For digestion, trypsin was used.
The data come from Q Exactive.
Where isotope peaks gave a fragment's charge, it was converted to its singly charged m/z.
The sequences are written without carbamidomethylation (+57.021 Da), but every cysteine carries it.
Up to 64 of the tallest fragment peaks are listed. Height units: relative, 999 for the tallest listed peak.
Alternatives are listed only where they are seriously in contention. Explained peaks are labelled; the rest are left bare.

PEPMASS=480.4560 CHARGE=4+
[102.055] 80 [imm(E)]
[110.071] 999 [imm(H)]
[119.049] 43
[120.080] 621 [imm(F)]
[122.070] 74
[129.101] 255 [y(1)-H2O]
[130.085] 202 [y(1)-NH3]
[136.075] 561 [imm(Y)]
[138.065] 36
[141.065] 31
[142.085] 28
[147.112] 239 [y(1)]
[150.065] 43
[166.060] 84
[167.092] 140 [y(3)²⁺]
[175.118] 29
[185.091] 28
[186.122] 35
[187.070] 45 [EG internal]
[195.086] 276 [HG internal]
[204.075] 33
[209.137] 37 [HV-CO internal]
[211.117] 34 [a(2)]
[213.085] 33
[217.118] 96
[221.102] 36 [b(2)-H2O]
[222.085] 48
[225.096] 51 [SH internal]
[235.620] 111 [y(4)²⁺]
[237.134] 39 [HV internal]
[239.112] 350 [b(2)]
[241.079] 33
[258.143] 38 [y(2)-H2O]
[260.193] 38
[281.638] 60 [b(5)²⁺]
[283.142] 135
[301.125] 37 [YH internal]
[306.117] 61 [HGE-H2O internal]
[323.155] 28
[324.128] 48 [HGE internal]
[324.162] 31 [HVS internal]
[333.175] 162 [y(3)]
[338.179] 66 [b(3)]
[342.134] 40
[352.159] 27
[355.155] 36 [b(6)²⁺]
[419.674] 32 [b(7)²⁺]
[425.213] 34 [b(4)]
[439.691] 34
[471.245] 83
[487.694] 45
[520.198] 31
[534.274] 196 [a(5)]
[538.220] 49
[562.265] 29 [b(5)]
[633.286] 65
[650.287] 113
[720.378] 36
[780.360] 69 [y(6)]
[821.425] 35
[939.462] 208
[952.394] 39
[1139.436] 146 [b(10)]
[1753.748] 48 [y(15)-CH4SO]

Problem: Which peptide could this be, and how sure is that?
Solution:
* THVSHM[+15.9949]EEGDFYHGEK - high

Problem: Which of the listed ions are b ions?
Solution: b2, b3, b4, b5, b6, b7 and b10.

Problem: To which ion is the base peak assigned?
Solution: m/z 110.071 corresponds to imm(H), i.e. the immonium ion of histidine.